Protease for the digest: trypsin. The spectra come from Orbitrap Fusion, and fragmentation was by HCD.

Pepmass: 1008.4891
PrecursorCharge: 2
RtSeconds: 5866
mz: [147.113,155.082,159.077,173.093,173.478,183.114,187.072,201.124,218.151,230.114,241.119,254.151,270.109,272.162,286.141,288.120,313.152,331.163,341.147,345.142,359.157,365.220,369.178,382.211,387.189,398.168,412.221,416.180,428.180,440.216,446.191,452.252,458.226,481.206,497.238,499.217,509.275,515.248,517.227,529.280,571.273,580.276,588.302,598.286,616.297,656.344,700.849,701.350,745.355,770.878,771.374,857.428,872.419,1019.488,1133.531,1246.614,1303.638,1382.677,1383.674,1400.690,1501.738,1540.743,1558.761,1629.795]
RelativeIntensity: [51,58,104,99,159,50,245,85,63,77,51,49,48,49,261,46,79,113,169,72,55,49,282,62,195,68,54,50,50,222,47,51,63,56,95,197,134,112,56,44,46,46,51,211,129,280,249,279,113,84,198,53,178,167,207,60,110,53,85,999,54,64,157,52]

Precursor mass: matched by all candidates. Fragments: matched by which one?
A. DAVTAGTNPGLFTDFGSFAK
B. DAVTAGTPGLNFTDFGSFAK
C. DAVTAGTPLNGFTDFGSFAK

Selected: B, DAVTAGTPGLNFTDFGSFAK. Matched b and y ions: 20 for A, 23 for B and 21 for C.

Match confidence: very high, 99%
Labelled peaks: y1 = 147.113, int. PG = 155.082, a2 = 159.077, int. TA = 173.093, b2 = 187.072, y2-17 = 201.124, y2 = 218.151, int. TAG = 230.114, int. AVT-18 = 254.151, int. AVT = 272.162, b3 = 286.141, int. GTPG = 313.152, int. TAGT = 331.163, y3 = 365.220, b4-18 = 369.178, int. PGLN = 382.211, b4 = 387.189, b5-18 = 440.216, y4 = 452.252, b5 = 458.226, b6-18 = 497.238, y5 = 509.275, b6 = 515.248, int. PGLNF = 529.280, a7 = 588.302, b7-18 = 598.286, b7 = 616.297, y6 = 656.344, y13(2+) = 700.849, y13(2+) M+1 = 701.350, y15-18(2+) = 770.878, y7 = 771.374, y8 = 872.419, y9 = 1019.488, y10 = 1133.531, y11 = 1246.614, y12 = 1303.638, y13-18 = 1382.677, y13-17 = 1383.674, y13 = 1400.690, y14 = 1501.738, y15-18 = 1540.743, y15 = 1558.761, y16 = 1629.795